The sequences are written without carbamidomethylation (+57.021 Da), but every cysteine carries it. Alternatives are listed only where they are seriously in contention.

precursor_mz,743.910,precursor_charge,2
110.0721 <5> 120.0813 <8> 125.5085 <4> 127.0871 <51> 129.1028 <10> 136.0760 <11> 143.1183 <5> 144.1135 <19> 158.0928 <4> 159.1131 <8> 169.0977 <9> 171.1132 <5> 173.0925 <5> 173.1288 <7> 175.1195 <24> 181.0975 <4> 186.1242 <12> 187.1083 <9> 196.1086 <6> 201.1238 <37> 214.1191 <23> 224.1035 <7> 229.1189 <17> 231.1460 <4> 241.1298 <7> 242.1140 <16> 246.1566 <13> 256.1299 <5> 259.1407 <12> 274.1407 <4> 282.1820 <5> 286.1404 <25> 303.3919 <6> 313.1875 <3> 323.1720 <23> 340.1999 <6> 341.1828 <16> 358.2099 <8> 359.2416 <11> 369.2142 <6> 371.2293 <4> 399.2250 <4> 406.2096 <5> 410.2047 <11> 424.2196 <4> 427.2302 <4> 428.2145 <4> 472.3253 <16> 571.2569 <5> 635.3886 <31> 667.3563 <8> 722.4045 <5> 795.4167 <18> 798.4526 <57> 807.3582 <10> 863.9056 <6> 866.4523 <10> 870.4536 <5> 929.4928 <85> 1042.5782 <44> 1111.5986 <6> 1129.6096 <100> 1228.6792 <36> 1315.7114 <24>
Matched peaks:
175.12,y1
246.16,y2
359.24,y3
472.33,y4
635.39,y5
798.45,y6
929.49,y7
1042.58,y8
1129.61,y9
1228.68,y10
1315.71,y11
259.14,b2
358.21,b3
158.09,y1-17
1111.60,y9-18
241.13,b2-18
242.11,b2-17
340.20,b3-18
341.18,b3-17
427.23,b4-18
428.21,b4-17
144.11,a1
231.15,a2
159.11,internal SV-28
169.10,internal SV-18
173.13,internal SL-28
187.11,internal SV
201.12,internal SL
256.13,internal SVS-18
274.14,internal SVS
571.26,internal LMYY
136.08,imm Y
Best candidate: K[Carbamyl]SVSLMYYLIAR
Chance of being right: 0.85
Formula: C68H111N17O18S
Calculated mass: 1485.8014 Da
Explained intensity: 67%
Bond coverage: 11 of 11
From protein: Small ribosomal subunit protein uS2 (rps2, Q6LZG2)
Protein's organism: Methanococcus maripaludis
Observed mass: 1485.805 Da
Order not fixed by the main ion series: none

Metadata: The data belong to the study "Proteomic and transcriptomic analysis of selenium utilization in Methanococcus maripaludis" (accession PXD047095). The biological source of the sample is Methanococcus maripaludis. Recorded for this sample: strain: JJ (DSM 2067); genome: CP026606; material: cells; medium: McSe medium. Digestion: trypsin. Instrument: Q Exactive (fragmentation by HCD).